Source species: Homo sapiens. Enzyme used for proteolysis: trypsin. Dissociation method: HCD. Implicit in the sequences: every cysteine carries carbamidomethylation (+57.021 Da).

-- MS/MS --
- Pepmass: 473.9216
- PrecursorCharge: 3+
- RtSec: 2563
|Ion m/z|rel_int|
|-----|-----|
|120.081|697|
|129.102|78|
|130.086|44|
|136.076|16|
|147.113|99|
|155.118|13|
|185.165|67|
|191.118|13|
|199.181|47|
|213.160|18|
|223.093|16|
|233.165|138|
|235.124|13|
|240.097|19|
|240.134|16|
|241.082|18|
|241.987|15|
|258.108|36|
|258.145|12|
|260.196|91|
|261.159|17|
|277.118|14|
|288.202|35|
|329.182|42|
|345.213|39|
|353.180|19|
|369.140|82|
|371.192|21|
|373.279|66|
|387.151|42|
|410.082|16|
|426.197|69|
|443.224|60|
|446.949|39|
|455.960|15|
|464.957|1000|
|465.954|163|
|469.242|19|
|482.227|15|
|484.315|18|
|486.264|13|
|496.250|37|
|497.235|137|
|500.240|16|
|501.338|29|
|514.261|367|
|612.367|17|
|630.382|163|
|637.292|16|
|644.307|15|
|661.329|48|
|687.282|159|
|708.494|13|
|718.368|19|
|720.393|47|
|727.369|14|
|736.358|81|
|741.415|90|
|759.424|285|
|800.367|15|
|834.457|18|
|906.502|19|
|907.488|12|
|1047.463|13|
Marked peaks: y1 +K 147.113 | y2 +L 260.196 | y3 +L 373.279 | y4 +Q 501.338 | y5 +E 630.382 | y6 +E 759.424 | b2 +KE 258.145 | b3 +A 329.182 | b4 +N 443.224 | b5 +A 514.261 | b6 +F 661.329 | b9 +EEQ 1047.463 | y1-H2O 129.102 | y1-NH3 130.086 | y4-NH3 484.315 | y5-H2O 612.367 | y6-H2O 741.415 | b2-H2O 240.134 | b4-NH3 426.197 | b5-H2O 496.250 | b5-NH3 497.235 | b6-NH3 644.307 | a5 486.264 | int. EQ-H2O 240.097 | int. EQ 258.108 | int. FE 277.118 | int. EQL-H2O 353.180 | int. EEQ-H2O 369.140 | int. EQL 371.192 | int. EEQ 387.151 | F immonium 120.081
Candidate: KEANAFEEQLLK
Certainty: 99%
Molecular formula: C63H102N16O21 | Theoretical neutral mass: 1418.7405 Da | Backbone bonds with an ion: 10 of 11 | Species: Homo sapiens | Order not fixed by the main ion series: K1-E2